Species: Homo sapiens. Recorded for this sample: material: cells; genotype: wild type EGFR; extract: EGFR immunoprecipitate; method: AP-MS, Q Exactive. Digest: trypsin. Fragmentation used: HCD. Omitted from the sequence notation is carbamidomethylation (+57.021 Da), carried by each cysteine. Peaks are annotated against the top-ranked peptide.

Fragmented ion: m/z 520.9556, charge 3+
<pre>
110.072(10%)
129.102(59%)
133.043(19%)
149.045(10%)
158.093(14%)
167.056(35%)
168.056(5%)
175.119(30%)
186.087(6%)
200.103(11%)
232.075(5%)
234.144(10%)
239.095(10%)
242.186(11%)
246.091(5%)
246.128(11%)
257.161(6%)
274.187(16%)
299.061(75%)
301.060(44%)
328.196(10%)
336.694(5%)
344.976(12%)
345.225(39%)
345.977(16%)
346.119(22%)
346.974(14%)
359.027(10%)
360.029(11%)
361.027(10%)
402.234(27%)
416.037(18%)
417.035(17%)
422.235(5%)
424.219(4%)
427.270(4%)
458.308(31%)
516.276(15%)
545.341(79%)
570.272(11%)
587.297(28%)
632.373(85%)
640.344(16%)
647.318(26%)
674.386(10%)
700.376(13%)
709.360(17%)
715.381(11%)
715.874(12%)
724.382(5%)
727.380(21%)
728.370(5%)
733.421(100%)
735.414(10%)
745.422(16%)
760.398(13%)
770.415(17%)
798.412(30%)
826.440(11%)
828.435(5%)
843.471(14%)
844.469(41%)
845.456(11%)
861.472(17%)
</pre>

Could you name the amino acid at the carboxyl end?
That is arginine (R).

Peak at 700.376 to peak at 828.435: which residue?
The peaks are 128.059 apart, matching glutamine (Q) with residue mass 128.059.

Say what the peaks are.
733.421 y7
632.373 y6
545.341 y5
345.225 y3
458.308 y4
175.119 y1
587.297 b5
346.119 NAC internal
133.043 imm C(cam)
861.472 y8
274.187 y2
843.471 y8-H2O
158.093 y1-NH3
700.376 b6
715.874 y13-NH3^2+
570.272 b5-NH3
242.186 b2
715.381 y13-H2O^2+
328.196 y3-NH3
257.161 y2-NH3
186.087 NA internal
422.235 y8-H2O^2+
828.435 b7
232.075 AC internal
724.382 y13^2+
427.270 b4

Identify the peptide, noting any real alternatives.
IKNACLQTSSLAVR
Estimated confidence: 0.99

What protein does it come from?
SCY1-like protein 2 (SCYL2, Q6P3W7), residues 492 to 505.